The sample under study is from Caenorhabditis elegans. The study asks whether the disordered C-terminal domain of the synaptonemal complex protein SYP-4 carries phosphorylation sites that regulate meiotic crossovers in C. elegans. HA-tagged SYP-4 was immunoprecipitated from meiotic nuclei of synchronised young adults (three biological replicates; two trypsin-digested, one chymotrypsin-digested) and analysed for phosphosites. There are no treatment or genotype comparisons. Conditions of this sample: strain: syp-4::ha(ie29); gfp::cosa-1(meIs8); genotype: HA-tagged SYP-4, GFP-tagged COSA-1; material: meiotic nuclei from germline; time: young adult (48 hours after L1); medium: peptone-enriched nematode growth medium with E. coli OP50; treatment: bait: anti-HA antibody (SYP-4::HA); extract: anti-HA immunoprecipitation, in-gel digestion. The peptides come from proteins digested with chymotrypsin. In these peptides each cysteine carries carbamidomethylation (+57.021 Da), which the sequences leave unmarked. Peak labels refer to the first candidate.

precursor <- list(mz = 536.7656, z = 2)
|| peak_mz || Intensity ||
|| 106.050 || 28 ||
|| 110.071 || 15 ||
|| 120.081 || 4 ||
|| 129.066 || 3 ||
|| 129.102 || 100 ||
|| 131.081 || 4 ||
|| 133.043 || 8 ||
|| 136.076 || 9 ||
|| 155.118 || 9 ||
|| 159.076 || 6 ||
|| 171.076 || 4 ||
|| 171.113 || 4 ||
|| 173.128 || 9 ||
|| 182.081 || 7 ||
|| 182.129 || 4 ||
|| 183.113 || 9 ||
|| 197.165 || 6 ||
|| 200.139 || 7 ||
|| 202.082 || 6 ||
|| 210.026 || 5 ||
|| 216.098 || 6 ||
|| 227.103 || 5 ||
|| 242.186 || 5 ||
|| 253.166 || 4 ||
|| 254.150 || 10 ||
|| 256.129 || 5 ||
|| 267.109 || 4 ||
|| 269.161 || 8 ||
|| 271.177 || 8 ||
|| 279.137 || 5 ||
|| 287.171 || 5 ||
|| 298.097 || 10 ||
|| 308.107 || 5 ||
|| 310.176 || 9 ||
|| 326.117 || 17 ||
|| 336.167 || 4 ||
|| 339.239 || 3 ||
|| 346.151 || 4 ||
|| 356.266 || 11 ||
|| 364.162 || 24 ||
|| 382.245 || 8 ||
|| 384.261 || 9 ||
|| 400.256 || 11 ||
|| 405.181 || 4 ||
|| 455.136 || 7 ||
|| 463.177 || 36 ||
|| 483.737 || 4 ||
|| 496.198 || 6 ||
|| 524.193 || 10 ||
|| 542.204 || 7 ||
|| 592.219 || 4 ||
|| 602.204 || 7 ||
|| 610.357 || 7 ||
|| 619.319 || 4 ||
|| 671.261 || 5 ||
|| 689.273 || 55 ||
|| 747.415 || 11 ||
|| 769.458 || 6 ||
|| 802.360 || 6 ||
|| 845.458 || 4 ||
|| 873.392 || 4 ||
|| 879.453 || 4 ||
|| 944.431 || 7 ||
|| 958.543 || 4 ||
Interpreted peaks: 326.117 is y2 +CF | 463.177 is y3 +H | 592.219 is y4 +E | 689.273 is y5 +P | 802.360 is y6 +I | 873.392 is y7 +A | 944.431 is y8 +A | 200.139 is b2 +KA | 271.177 is b3 +A | 384.261 is b4 +I | 610.357 is b6 +PE | 747.415 is b7 +H | 308.107 is y2-H2O | 671.261 is y5-H2O | 182.129 is b2-H2O | 183.113 is b2-NH3 | 253.166 is b3-H2O | 254.150 is b3-NH3 | 356.266 is a4 | 346.151 is int. PEH-H2O | 364.162 is int. PEH | 524.193 is int. PEHC | 110.071 is imm(H) | 120.081 is imm(F) | 133.043 is imm(C(cam))
Possible identities: {"KAAIPEHCF": 0.99}
Chemical formula: C48H73N13O13S | Calculated mass: 1071.5172 Da | Precursor mass error: -0.5 ppm | Share of listed intensity explained: 45% | Source protein: Delta(12) fatty acid desaturase fat-2 (fat-2, G5EGA5) | Species: Caenorhabditis elegans | Observed mass: 1071.517 Da